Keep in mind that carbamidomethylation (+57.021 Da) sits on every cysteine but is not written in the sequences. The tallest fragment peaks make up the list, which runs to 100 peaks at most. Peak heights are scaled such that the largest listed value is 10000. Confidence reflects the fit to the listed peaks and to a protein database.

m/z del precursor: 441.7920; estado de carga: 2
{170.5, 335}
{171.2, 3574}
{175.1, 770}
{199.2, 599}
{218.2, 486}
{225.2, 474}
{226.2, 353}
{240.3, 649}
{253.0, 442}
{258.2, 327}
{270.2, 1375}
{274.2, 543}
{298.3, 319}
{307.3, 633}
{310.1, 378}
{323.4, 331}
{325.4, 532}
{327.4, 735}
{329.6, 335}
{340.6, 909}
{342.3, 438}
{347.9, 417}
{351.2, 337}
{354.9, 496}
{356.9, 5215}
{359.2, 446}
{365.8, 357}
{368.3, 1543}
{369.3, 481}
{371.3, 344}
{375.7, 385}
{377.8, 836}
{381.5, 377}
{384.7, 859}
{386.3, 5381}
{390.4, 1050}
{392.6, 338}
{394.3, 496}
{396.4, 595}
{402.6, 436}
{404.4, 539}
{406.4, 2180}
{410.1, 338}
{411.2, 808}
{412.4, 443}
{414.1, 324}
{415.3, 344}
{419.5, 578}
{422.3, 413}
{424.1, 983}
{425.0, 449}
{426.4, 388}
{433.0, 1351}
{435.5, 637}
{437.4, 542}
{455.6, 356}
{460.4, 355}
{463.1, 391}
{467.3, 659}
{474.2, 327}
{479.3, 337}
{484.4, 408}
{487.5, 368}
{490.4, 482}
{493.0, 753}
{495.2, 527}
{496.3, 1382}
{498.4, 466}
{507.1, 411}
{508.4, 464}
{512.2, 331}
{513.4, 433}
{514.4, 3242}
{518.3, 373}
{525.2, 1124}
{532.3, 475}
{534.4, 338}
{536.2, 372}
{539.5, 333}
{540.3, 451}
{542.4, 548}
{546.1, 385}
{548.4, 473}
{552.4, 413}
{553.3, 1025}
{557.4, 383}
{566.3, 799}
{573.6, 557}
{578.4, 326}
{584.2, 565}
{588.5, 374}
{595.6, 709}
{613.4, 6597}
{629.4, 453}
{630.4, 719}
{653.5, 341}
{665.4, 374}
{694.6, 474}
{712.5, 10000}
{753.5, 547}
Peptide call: AVVVKPAAK [0.99]
Mods: none | Protein: Nucleolin (NCL, A0A6J0V1U9) | Protein's organism: Pogona vitticeps | Measured neutral mass: 881.569 Da
Peaks accounted for: b2 = 171.2, y2 = 218.2, b3 = 270.2, y7++ = 356.9, y4-H2O = 368.3, y4 = 386.3, y8++ = 406.4, prec-H2O++ = 433.0, b5-H2O = 479.3, y5 = 514.4, y6 = 613.4, b7 = 665.4, y7 = 712.5

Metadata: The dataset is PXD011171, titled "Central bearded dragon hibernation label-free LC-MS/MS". The sample was taken from Pogona vitticeps. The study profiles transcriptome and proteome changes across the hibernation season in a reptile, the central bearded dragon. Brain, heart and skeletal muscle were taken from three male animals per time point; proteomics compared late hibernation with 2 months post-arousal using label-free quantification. For digestion, trypsin was used. Tandem mass spectra were obtained on Orbitrap Fusion Lumos. Fragment m/z values are accurate only to about 0.5.